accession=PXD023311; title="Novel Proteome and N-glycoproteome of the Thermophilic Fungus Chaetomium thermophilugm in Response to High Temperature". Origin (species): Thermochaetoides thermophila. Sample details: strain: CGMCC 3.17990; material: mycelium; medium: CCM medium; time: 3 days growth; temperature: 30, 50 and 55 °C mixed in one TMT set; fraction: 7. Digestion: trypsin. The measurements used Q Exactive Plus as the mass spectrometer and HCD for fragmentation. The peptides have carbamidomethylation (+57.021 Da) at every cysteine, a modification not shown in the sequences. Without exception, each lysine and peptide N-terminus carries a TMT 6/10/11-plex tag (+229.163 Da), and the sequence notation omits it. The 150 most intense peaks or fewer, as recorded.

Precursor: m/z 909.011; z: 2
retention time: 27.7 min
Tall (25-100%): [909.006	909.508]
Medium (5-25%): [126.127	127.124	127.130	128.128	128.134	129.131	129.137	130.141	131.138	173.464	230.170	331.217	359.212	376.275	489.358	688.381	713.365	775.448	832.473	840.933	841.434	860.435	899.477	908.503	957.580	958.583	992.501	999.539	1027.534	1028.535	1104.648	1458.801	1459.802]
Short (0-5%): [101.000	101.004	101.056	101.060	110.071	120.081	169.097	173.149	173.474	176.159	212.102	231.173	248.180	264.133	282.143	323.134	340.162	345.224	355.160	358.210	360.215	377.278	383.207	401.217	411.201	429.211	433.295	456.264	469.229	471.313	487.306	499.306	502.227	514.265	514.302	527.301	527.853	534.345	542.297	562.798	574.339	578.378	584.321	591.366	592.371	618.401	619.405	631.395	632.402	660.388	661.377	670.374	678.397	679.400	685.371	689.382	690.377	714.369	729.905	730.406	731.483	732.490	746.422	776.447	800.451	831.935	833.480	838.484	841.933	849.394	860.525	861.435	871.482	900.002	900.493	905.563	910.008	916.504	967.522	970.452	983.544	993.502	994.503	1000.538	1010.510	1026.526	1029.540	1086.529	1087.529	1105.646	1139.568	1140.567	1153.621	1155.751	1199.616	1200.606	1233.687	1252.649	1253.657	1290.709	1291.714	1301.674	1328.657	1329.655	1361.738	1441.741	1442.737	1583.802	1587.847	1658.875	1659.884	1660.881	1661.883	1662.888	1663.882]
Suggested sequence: EPAGEFPELEIK - 0.99
Chemical formula: C78[13C]8H135N15[15N]2O25
Explained intensity: 66%
Bond coverage: 11 of 11
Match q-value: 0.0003
Source protein: Thymidylate synthase (CTHT_0019530, G0S337)
Residues whose order the peaks leave open: none
Annotation: immonium F = 120.081; reporter = 126.127; reporter = 127.124; reporter = 127.130; reporter = 128.128; reporter = 128.134; reporter = 129.131; reporter = 129.137; reporter = 130.141; reporter = 131.138; int PA = 169.097; intact tag = 230.170; intact tag 13C = 231.173; a_1 = 331.217; int PAGE = 355.160; b_1 = 359.212; b_1 13C = 360.215; y_1 = 376.275; y_1 13C = 377.278; b_2 = 456.264; int PELE = 469.229; y_2 = 489.358; a_3 = 499.306; int PAGEF = 502.227; b_3 = 527.301; b_4 = 584.321; y_3 = 618.401; y_3 13C = 619.405; a_5 = 685.371; b_5 = 713.365; b_5 13C = 714.369; y_11++ = 729.905; y_11++ 13C = 730.406; y_4 = 731.483; y_4 13C = 732.490; b_6 = 860.435; y_5 = 860.525; b_6 13C = 861.435; p-H2O++ = 900.002; p-NH3++ = 900.493; p++ = 909.006; p++ 13C = 909.508; p++ 13C2 = 910.008; y_6 = 957.580; y_6 13C = 958.583; b_8 = 1086.529; b_8 13C = 1087.529; y_7 = 1104.648; y_7 13C = 1105.646; b_9 = 1199.616; y_8 = 1233.687; y_9 = 1290.709; y_9 13C = 1291.714; b_10 = 1328.657; b_10 13C = 1329.655; y_10 = 1361.738; b_11 = 1441.741; b_11 13C = 1442.737; y_11 = 1458.801; y_11 13C = 1459.802